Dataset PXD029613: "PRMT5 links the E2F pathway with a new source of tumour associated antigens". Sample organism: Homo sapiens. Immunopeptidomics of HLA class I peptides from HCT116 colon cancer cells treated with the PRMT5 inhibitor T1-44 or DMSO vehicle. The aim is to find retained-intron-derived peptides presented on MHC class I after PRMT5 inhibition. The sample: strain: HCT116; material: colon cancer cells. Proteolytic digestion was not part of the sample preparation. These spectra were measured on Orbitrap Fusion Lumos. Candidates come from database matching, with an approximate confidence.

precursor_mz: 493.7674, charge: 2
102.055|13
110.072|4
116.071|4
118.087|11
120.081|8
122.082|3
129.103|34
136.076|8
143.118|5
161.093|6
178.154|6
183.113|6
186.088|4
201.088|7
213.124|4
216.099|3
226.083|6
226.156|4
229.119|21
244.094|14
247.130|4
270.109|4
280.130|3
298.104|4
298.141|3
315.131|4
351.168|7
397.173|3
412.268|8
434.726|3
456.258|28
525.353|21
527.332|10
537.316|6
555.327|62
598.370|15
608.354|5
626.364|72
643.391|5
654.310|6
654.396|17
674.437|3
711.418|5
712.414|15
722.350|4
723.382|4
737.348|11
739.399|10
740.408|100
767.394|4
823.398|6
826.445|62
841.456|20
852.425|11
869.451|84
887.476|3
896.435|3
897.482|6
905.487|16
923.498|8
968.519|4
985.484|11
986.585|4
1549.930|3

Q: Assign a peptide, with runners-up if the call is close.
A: RLGEVANEV
Match confidence: almost certain

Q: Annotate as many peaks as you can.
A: 102.055 [Imm-E], 118.087 [y1], 186.088 [int AN], 216.099 [int NE-CO], 226.083 [int NE-H2O], 229.119 [y2-H2O], 244.094 [int NE], 247.130 [y2], 315.131 [int ANE], 456.258 [b4], 527.332 [a5], 537.316 [b5-H2O], 555.327 [b5], 598.370 [a6], 608.354 [b6-H2O], 626.364 [b6], 712.414 [a7], 723.382 [b7-NH3], 740.408 [b7], 841.456 [a8], 852.425 [b8-NH3], 869.451 [b8]

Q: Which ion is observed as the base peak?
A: mz=740.408; ion=b7; description=the first 7 residues (RLGEVAN), charge 1+